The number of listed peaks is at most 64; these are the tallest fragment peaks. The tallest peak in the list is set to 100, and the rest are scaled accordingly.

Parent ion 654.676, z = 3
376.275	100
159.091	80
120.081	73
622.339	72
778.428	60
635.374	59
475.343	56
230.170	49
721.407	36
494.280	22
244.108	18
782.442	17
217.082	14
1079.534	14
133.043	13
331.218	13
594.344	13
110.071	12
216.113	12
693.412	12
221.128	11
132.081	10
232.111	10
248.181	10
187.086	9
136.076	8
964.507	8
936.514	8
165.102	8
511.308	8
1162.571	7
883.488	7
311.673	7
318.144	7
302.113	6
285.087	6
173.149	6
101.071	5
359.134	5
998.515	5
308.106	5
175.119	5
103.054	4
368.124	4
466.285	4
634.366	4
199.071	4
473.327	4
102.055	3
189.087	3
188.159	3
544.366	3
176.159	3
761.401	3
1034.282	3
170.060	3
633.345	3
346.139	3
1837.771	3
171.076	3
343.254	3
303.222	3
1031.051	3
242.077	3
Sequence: (+229.16)-TYQVGWDTFC(+57.02)VK(+229.16)
Match probability: 99%
Could also be: none
PTMs: a TMT 6/10/11-plex tag on the N-terminus, carbamidomethylation on C10 and a TMT 6/10/11-plex tag on K12
Matched intensity: 83%
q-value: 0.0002
Organism: Mus musculus
Identified fragments:
101.07  immonium Q
120.08  immonium F
133.04  immonium C(cam)
136.08  immonium Y
159.09  immonium W
189.09  internal-DT-CO
199.07  internal-DT-H2O
216.11  internal-GW-CO
217.08  internal-DT
230.17  whole tag
244.11  internal-GW
302.11  internal-WD
303.22  a1
308.11  internal-FC(+57.02)
331.22  b1
359.13  internal-GWD
376.28  y1
466.29  a2
475.34  y2
494.28  b2
594.34  a3
622.34  b3
635.37  y3
693.41  a4
721.41  b4
761.40  b5-NH3
778.43  b5
782.44  y4
883.49  y5
936.51  a6
964.51  b6
998.52  y6
1079.53  b7
1162.57  b8-H2O

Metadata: This sample is of Mus musculus origin. Conditions of this sample: material: primary lung fibroblasts; tmt channels: control, hypoosmotic, hyperosmotic, low temperature, high temperature (duplicates) mixed in one run. Digested with trypsin. Peptides were fragmented with HCD and the spectra were recorded on Q Exactive.